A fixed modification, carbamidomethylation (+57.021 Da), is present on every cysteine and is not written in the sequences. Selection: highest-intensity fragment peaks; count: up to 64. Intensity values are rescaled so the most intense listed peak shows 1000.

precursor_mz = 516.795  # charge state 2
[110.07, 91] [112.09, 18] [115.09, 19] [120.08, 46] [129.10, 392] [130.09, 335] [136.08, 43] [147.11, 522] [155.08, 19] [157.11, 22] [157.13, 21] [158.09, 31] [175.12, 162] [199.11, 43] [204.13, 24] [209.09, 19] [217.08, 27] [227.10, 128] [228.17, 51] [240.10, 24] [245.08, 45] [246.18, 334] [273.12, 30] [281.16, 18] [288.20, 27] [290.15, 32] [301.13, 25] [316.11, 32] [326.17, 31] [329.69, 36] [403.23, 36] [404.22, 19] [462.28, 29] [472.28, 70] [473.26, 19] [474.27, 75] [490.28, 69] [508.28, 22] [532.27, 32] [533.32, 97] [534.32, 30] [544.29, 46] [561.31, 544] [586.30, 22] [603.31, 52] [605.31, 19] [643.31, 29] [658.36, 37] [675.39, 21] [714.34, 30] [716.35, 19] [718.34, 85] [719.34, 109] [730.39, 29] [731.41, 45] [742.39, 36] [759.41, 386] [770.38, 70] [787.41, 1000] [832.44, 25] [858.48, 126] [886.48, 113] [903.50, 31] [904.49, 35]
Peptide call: RVSFAPEVK
Reliability: 0.99
Could also be: none close
Modifications: none | Elemental formula: C47H77N13O13 | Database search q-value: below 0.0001 | Protein: Extra-cytoplasmic Solute Receptor (bug, Q1LK65) | Residues: 242-250 | Measured neutral mass: 1031.575 Da
Matched peaks:
immonium R-NH3: 112.09
immonium F: 120.08
y1-H2O: 129.10
y1-NH3: 130.09
y1: 147.11
int. PE-CO: 199.11
int. PE-H2O: 209.09
int. PE: 227.10
y2-H2O: 228.17
y2: 246.18
b5++: 281.16
int. PEV: 326.17
b6++: 329.69
a4: 462.28
y4: 472.28
b4: 490.28
precursor-NH3++: 508.28
a5: 533.32
b5-NH3: 544.29
b5: 561.31
b6: 658.36
a7: 759.41
b7-NH3: 770.38
b7: 787.41
y8-H2O: 858.48
b8: 886.48
Likely also present: KEEQQAIDEAIDR (3+), giving y1 175.12, y2 290.15, y3 403.23, y4 474.27, y5 603.31, b5 643.31, b6 714.34, y6 718.34

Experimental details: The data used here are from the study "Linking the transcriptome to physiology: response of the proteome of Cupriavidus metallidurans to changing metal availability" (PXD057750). Biological source: Cupriavidus metallidurans CH34. Ultrasonication, ultracentrifugation into soluble and membrane fractions, SP3 digestion with trypsin/Lys-C, C18 cleanup; 180 min nanoLC gradient, Orbitrap Exploris 480 with FAIMS, label-free. Experimental condition: medium: Tris-buffered mineral salt medium with sodium gluconate. Proteins were digested with trypsin. Spectra were acquired by HCD fragmentation; the instrument was Orbitrap Exploris 480.